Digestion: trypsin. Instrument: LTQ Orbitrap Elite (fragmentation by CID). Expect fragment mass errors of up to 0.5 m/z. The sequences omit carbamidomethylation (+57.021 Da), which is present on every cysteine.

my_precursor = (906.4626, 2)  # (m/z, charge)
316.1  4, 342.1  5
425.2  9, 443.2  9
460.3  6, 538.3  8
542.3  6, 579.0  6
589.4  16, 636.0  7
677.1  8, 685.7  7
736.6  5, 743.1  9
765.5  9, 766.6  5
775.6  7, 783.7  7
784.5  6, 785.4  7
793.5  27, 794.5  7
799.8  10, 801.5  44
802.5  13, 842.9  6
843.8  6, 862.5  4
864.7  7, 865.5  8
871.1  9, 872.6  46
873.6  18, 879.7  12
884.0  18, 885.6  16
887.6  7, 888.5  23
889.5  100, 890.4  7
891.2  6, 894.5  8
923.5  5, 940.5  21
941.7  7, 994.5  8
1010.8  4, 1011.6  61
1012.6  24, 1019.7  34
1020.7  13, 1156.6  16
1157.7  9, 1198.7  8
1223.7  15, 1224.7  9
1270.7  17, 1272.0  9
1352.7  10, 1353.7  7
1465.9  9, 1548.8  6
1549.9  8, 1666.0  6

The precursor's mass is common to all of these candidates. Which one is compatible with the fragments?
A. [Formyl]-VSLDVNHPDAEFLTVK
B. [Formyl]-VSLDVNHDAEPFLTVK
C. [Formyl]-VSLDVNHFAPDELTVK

C = [Formyl]-VSLDVNHFAPDELTVK.

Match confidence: highly likely, 85%
Ion assignments:
1011.6  b9
872.6  y8
801.5  y7
1019.7  y9
793.5  b7
1012.6  b9 iso1
940.5  b8
873.6  y8 iso1
1270.7  y11
1156.6  y10
589.4  y5
1223.7  b11
802.5  y7 iso1
1020.7  y9 iso1
1352.7  b12 or y12-NH3
799.8  y14^2
443.2  b4
1224.7  b11 iso1
743.1  y13^2
425.2  b4-H2O
1465.9  b13
765.5  a7
1157.7  y10 iso1
994.5  b9-NH3
1549.9  b14-NH3
941.7  b8 iso1
794.5  b7 iso1
636.0  y11^2
685.7  y12^2
460.3  y4
1548.8  b14-H2O
579.0  y10^2
1666.0  b15
542.3  b5
923.5  b8-NH3